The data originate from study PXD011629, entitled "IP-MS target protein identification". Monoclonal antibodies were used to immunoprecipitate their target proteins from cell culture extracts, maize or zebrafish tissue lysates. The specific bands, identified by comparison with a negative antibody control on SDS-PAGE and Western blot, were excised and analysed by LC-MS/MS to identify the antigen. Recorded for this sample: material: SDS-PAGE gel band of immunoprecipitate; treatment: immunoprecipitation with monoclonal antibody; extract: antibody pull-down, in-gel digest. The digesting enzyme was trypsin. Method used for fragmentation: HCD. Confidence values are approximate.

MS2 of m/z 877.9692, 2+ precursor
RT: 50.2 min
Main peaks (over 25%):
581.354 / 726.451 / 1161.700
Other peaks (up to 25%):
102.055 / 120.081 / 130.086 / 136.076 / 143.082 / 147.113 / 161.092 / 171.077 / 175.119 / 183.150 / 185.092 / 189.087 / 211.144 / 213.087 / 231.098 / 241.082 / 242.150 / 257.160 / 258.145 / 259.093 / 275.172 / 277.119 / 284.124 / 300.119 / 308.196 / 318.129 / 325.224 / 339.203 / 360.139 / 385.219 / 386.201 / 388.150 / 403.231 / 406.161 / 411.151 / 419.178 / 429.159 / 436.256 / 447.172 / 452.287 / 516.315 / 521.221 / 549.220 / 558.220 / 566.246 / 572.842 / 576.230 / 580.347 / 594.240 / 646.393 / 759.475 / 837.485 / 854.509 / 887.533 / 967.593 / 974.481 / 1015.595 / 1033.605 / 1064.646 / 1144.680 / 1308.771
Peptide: STEEFPPLQPILQQK
ID confidence: 0.99
Theoretical neutral mass: 1753.9251 Da
Mass error: -0.7 ppm
Share of listed intensity explained: 88%
Cleavages seen: 12 of 14
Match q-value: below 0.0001
From protein: Integrin alpha-4 (ITGA4, P13612)
Residues: 592-606
Organism: Homo sapiens
Neutral mass: 1753.924 Da
Residues the ladder does not order: S1-T2, P10-I11
Peaks accounted for:
m/z 102.055: imm(E)
m/z 120.081: imm(F)
m/z 130.086: y(1)-NH3
m/z 147.113: y(1)
m/z 161.092: a(2)
m/z 171.077: b(2)-H2O
m/z 183.150: int. PL-CO
m/z 189.087: b(2)
m/z 211.144: int. PL
m/z 213.087: int. TE-H2O
m/z 231.098: int. TE
m/z 241.082: int. EE-H2O
m/z 242.150: int. LQ
m/z 257.160: y(2)-H2O
m/z 258.145: y(2)-NH3
m/z 259.093: int. EE
m/z 275.172: y(2)
m/z 277.119: int. EF
m/z 300.119: b(3)-H2O
m/z 308.196: int. PPL
m/z 318.129: b(3)
m/z 339.203: int. PLQ
m/z 360.139: int. TEE
m/z 385.219: y(3)-H2O
m/z 386.201: y(3)-NH3
m/z 388.150: int. EEF-H2O
m/z 403.231: y(3)
m/z 406.161: int. EEF
m/z 419.178: a(4)
m/z 429.159: b(4)-H2O
m/z 436.256: int. PPLQ
m/z 447.172: b(4)
m/z 452.287: int. LQPI
m/z 516.315: y(4)
m/z 566.246: a(5)
m/z 572.842: y(10)-NH3^2
m/z 576.230: b(5)-H2O
m/z 580.347: int. PILQQ
m/z 581.354: y(10)^2
m/z 594.240: b(5)
m/z 646.393: int. PPLQPI
m/z 726.451: y(6)
m/z 837.485: y(7)-NH3
m/z 854.509: y(7)
m/z 967.593: y(8)
m/z 1064.646: y(9)
m/z 1144.680: y(10)-NH3
m/z 1161.700: y(10)
m/z 1308.771: y(11)